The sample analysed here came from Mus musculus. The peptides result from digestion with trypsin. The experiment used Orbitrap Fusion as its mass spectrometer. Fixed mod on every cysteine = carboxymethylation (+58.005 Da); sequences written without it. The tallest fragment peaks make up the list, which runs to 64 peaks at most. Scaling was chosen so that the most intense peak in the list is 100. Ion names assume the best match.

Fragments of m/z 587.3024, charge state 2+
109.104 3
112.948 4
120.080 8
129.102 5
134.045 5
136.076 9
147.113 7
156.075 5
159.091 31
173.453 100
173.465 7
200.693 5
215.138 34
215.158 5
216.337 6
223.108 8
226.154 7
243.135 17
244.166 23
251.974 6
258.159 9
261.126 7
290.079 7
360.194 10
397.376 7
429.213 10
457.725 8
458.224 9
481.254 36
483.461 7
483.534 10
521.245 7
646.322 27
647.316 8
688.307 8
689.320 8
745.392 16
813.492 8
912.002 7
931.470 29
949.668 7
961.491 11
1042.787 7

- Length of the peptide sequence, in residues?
  Its length is 9 residues.

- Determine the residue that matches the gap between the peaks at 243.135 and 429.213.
  The residue mass of tryptophan (W) is 186.079, which matches the gap of 186.078.

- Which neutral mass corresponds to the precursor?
  Take the m/z, subtract 1.00728, multiply what remains by 2, and you get 1172.590 Da.

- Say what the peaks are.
  215.14 a2, 159.09 imm. W, 931.47 y7, 646.32 y5, 244.17 y2, 243.14 b2, 745.39 y6, 429.21 b3, 457.73 y7-NH3++, 147.11 y1, 226.15 y2-H2O, 129.10 y1-H2O

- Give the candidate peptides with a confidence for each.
  LEWVCQIPK [99%]

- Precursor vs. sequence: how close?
  The deviation from the calculated m/z of 587.3023 is +0.2 ppm.

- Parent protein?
  Lymphocyte antigen 75 (Ly75, Q60767), residues 786 to 794.

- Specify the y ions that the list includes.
  y1, y2, y5, y6 and y7.

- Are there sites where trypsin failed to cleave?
  Zero.